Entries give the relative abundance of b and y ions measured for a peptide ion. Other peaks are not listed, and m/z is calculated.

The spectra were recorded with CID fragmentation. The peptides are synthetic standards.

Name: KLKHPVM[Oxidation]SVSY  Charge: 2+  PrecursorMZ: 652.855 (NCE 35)
(242.186, 60) b2
(269.113, 150) y2
(352.234, 20) b6(2+)
(368.182, 20) y3
(370.281, 210) b3
(425.752, 30) b7(2+)
(455.214, 40) y4
(468.218, 10) y8(2+)
(469.268, 80) b8(2+)
(507.340, 250) b4
(518.802, 999) b9(2+)
(532.266, 20) y9(2+)
(562.318, 819) b10(2+)
(588.808, 90) y10(2+)
(602.249, 60) y5
(604.393, 30) b5
(701.317, 30) y6
(703.461, 130) b6
(798.370, 380) y7
(850.497, 120) b7
(935.429, 290) y8
(937.529, 50) b8
(1036.597, 160) b9
(1063.524, 90) y9
(1123.629, 20) b10
(1176.608, 60) y10

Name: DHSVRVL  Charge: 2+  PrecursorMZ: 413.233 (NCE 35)
(231.170, 20) y2
(253.093, 769) b2
(298.151, 60) b5(2+)
(340.125, 80) b3
(347.685, 200) b6(2+)
(355.719, 450) y6(2+)
(387.271, 90) y3
(486.340, 190) y4
(573.372, 999) y5
(595.295, 20) b5
(694.363, 10) b6

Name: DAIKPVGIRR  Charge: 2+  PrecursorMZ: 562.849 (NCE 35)
(175.119, 50) y1
(187.071, 10) b2
(300.155, 30) b3
(349.227, 30) y6(2+)
(413.275, 80) y7(2+)
(428.250, 130) b4
(469.817, 30) y8(2+)
(475.793, 20) b9(2+)
(501.326, 20) y4
(505.335, 999) y9(2+)
(525.303, 20) b5
(600.394, 10) y5
(681.393, 30) b7
(697.447, 180) y6
(825.542, 20) y7
(950.578, 100) b9

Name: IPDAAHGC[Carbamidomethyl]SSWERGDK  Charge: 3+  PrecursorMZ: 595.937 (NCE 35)
(604.305, 24) y5
(659.783, 143) y11(2+)
(695.302, 119) y12(2+)
(730.820, 190) y13(2+)
(788.334, 547) y14(2+)
(790.384, 24) y6
(820.350, 119) b15(2+)
(836.860, 999) y15(2+)

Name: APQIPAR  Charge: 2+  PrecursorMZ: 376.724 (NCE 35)
(169.097, 120) b2
(175.119, 20) y1
(246.156, 20) y2
(292.679, 160) y5(2+)
(297.156, 80) b3
(341.206, 999) y6(2+)
(343.209, 509) y3
(410.240, 210) b4
(456.293, 310) y4
(584.352, 370) y5

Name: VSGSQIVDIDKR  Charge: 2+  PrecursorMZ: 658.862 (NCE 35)
(303.214, 889) y2
(331.161, 30) b4
(373.214, 30) y6(2+)
(418.241, 130) y3
(429.756, 10) y7(2+)
(459.220, 90) b5
(493.785, 60) y8(2+)
(531.325, 340) y4
(537.301, 290) y9(2+)
(565.812, 639) y10(2+)
(571.806, 40) b11(2+)
(572.304, 200) b6
(609.328, 440) y11(2+)
(646.352, 579) y5
(671.372, 100) b7
(745.420, 999) y6
(786.399, 220) b8
(858.504, 500) y7
(899.483, 150) b9
(986.563, 150) y8
(1014.510, 470) b10
(1073.595, 30) y9
(1130.616, 80) y10
(1142.605, 60) b11
(1217.648, 20) y11

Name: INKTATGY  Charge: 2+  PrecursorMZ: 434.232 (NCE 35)
(182.081, 240) y1
(228.134, 330) b2
(229.142, 40) b4(2+)
(239.103, 270) y2
(340.150, 180) y3
(343.695, 20) b7(2+)
(356.229, 70) b3
(377.690, 30) y7(2+)
(411.187, 170) y4
(457.277, 30) b4
(512.235, 180) y5
(528.314, 120) b5
(629.362, 180) b6
(640.330, 999) y6
(686.383, 140) b7
(754.373, 729) y7

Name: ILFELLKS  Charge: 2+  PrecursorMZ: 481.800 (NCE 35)
(227.175, 380) b2
(234.145, 100) y2
(295.181, 10) y5(2+)
(347.229, 80) y3
(368.716, 30) y6(2+)
(374.244, 40) b3
(425.258, 50) y7(2+)
(429.278, 689) b7(2+)
(460.313, 80) y4
(503.286, 50) b4
(589.356, 50) y5
(616.370, 190) b5
(729.455, 689) b6
(736.424, 999) y6
(849.508, 30) y7
(857.549, 290) b7

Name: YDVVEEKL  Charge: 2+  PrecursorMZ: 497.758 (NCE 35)
(260.197, 90) y2
(279.098, 699) b2
(358.713, 40) y6(2+)
(378.166, 490) b3
(389.239, 200) y3
(432.211, 250) b7(2+)
(477.234, 220) b4
(518.282, 519) y4
(606.277, 120) b5
(617.350, 939) y5
(716.419, 999) y6
(735.320, 160) b6
(831.446, 130) y7
(863.415, 230) b7

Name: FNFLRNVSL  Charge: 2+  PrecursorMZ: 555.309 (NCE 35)
(219.134, 450) y2
(262.119, 280) b2
(318.202, 10) y3
(396.711, 10) b6(2+)
(409.187, 150) b3
(424.753, 60) y7(2+)
(432.245, 260) y4
(446.245, 160) b7(2+)
(481.775, 589) y8(2+)
(489.761, 889) b8(2+)
(522.271, 60) b4
(588.346, 210) y5
(678.372, 90) b5
(701.430, 240) y6
(792.415, 50) b6
(848.499, 440) y7
(891.484, 999) b7
(962.542, 30) y8
(978.516, 160) b8

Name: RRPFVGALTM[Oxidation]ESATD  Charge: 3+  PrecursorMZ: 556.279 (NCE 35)
(235.092, 224) y2
(306.130, 17) y3
(393.162, 52) y4
(449.275, 121) b8(2+)
(499.798, 69) b9(2+)
(522.204, 34) y5
(573.316, 155) b10(2+)
(637.837, 310) b11(2+)
(669.240, 17) y6
(681.353, 276) b12(2+)
(716.872, 999) b13(2+)
(767.396, 912) b14(2+)
(770.287, 34) y7

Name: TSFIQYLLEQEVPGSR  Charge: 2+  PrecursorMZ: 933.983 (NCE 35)
(319.172, 10) y3
(416.225, 989) y4
(515.294, 140) y5
(644.336, 60) y6
(740.361, 20) b6
(772.395, 90) y7
(853.445, 40) b7
(883.460, 10) y15(2+)
(901.437, 140) y8
(966.529, 40) b8
(1014.521, 90) y9
(1095.572, 70) b9
(1127.605, 60) y10
(1223.631, 60) b10
(1290.669, 50) y11
(1352.673, 210) b11
(1418.727, 20) y12
(1451.742, 999) b12
(1548.794, 20) b13
(1692.848, 20) b15